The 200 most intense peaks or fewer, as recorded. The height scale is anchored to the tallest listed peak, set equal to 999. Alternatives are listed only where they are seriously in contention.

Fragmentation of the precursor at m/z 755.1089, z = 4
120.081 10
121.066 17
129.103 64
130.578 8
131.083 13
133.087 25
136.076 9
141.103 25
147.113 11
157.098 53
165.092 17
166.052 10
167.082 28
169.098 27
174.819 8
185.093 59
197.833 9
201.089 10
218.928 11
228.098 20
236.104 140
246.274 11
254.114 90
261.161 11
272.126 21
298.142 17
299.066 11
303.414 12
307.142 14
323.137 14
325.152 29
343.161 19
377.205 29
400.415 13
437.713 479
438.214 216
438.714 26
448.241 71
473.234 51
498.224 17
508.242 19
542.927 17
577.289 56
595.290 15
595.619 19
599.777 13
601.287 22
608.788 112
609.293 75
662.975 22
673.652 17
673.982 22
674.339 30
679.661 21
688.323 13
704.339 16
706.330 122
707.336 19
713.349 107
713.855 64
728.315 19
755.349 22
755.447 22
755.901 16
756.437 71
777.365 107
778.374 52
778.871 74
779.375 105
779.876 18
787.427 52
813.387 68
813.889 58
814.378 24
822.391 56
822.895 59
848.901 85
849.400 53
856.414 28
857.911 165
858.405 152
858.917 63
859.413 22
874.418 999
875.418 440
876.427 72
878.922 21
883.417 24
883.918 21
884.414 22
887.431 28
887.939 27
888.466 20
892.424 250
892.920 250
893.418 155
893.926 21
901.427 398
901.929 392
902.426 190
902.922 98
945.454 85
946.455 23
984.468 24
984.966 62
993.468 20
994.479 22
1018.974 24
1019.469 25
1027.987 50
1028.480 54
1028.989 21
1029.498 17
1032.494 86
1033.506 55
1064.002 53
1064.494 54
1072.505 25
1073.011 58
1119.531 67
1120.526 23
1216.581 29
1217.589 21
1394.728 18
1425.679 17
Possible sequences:
1. KLEDSTITGSHQQMSASPSSAPAEEATEK (0.99)
Mods: none; Theoretical neutral mass: 3016.3931 Da; Mass error: +4.4 ppm; Intensity explained: 87%; Residues whose order the peaks leave open: K1-T6, G9-Q13, T27-E28
Assigned peaks: 129.103 y1-H2O, 141.103 int AP-CO, 147.113 y1, 157.098 int SP-CO, 167.082 int SP-H2O, 169.098 int AP, 185.093 int SP, 201.089 int AE, 254.114 int SPS-H2O, 272.126 int SPS, 298.142 int PAE, 343.161 int SASP, 377.205 y3, 437.713 y8++, 438.214 y8++ M+1, 438.714 y8++ M+2, 448.241 y4, 473.234 y9++, 498.224 int PAEEA, 508.242 y10-NH3++, 577.289 y5, 599.777 y12-H2O++, 601.287 b17+++, 608.788 y12++, 609.293 y12++ M+1, 674.339 b6, 688.323 y6-H2O, 704.339 b13-H2O++, 706.330 y6, 707.336 y6 M+1, 713.349 b13++, 713.855 b13++ M+1, 777.365 y7, 778.374 y7 M+1, 778.871 b14++, 779.375 b14++ M+1, 779.876 b14++ M+2, 787.427 b7, 813.387 b15-H2O++, 813.889 b15-H2O++ M+1, 814.378 b24+++, 822.391 b15++, 822.895 b15++ M+1, 848.901 b16-H2O++, 849.400 b16-H2O++ M+1, 856.414 y8-H2O, 857.911 b16++, 858.405 b16++ M+1, 874.418 y8, 875.418 y8 M+1, 876.427 y8 M+2, 888.466 b8, 892.424 b17-H2O++, 892.920 b17-H2O++ M+1, 893.418 b17-H2O++ M+2, 893.926 b17-H2O++ M+3, 901.427 b17++, 901.929 b17++ M+1, 902.426 b17++ M+2, 902.922 b17++ M+3, 945.454 y9, 946.455 y9 M+1, 984.468 b19-H2O++, 984.966 b19-NH3++, 993.468 b19++, 1027.987 b20-H2O++, 1028.480 b20-H2O++ M+1, 1028.989 b20-H2O++ M+2, 1029.498 b20-H2O++ M+3, 1032.494 y10, 1033.506 y10 M+1, 1064.002 b21-NH3++, 1072.505 b21++, 1073.011 b21++ M+1, 1119.531 y11, 1120.526 y11 M+1, 1216.581 y12, 1217.589 y12 M+1

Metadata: Source species: Homo sapiens. Fragmentation method: HCD.